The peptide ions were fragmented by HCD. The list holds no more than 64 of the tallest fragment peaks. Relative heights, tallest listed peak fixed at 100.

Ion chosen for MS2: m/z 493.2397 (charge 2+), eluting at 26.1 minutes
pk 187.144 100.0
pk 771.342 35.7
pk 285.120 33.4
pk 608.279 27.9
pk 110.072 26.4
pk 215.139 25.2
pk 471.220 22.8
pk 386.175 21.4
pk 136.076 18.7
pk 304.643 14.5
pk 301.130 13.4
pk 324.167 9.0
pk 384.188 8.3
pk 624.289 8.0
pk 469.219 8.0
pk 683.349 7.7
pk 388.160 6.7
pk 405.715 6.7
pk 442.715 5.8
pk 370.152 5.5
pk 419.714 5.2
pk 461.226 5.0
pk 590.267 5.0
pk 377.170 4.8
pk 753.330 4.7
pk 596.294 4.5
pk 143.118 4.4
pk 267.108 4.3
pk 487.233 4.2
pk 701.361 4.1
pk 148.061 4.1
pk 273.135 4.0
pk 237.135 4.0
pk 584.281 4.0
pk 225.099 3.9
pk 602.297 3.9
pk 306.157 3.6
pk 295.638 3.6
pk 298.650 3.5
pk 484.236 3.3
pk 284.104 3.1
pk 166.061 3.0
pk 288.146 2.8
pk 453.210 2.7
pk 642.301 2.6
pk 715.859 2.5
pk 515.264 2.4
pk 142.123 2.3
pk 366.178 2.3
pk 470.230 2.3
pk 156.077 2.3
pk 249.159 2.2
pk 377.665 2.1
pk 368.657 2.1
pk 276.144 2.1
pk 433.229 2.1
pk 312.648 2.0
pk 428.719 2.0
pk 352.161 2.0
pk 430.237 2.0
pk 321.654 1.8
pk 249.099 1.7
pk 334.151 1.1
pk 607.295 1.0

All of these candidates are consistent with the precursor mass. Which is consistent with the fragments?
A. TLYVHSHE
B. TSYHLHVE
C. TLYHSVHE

Choice C, TLYHSVHE. Ion matches (b and y): 10 for A, 5 for B and 14 for C.

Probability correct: 99%
Explained peaks: imm(H) at 110.07, imm(Y) at 136.08, y_1 at 148.06, a_2 at 187.14, b_2 at 215.14, int(HS) at 225.10, int(VH) at 237.14, y_2-H2O at 267.11, int(YH-CO) at 273.14, y_2 at 285.12, y_5-H2O(2+) at 295.64, int(YH) at 301.13, y_5(2+) at 304.64, int(HSV-H2O) at 306.16, int(HSV) at 324.17, y_3-H2O at 366.18, int(YHS-H2O) at 370.15, y_6-H2O(2+) at 377.17, y_3 at 384.19, y_6(2+) at 386.18, int(YHS) at 388.16, b_7(2+) at 419.71, y_7(2+) at 442.72, y_4-H2O at 453.21, int(HSVH) at 461.23, y_4 at 471.22, parent-H2O(2+) at 484.24, int(YHSV) at 487.23, b_4 at 515.26, b_5-H2O at 584.28, y_5-H2O at 590.27, b_5 at 602.30, y_5 at 608.28, b_6-H2O at 683.35, b_6 at 701.36, y_6-H2O at 753.33, y_6 at 771.34